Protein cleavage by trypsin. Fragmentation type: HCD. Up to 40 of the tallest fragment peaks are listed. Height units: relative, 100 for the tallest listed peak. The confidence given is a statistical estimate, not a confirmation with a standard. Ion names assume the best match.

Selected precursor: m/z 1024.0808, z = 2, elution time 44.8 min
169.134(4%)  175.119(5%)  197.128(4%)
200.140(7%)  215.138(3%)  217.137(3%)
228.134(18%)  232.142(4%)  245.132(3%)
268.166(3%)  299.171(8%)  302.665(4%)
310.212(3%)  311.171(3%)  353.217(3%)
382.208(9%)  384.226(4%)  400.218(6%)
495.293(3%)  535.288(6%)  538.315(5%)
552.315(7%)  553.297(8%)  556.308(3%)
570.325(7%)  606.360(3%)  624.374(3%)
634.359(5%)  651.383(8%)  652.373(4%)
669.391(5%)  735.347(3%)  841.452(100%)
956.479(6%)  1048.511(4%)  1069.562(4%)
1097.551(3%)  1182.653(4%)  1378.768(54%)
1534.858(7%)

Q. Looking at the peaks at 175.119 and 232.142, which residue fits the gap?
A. The residue mass of glycine (G) is 57.021, which matches the gap of 57.023.

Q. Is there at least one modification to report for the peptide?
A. None to report.

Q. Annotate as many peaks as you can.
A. 175.119: y1 +R | 232.142: y2 +G | 841.452: y9 | 956.479: y10 +D | 1069.562: y11 +L | 535.288: y11(2+) | 1182.653: y12 +L | 1378.768: y14 +PV | 1534.858: y16 +GV | 228.134: b2 +NL | 299.171: b3 +A | 400.218: b4 +T | 570.325: b6 +LG | 669.391: b7 +V | 382.208: b4-H2O | 495.293: b5-H2O | 552.315: b6-H2O | 553.297: b6-NH3 | 651.383: b7-H2O | 652.373: b7-NH3 | 200.140: a2 | 169.134: internal-VP-CO | 197.128: internal-VP | 215.138: internal-TL | 310.212: internal-PVL | 353.217: internal-GVPV

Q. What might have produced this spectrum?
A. NLATLGVPVLLDPGSGPTIGR 0.99

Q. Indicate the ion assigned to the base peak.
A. The ion observed at m/z 841.452 is y9. It represents the last 9 residues (PGSGPTIGR), charge 1+.

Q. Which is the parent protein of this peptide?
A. Syntaxin binding protein 1 (EmuJ_000380500, A0A068Y2M2), residues 354 to 374.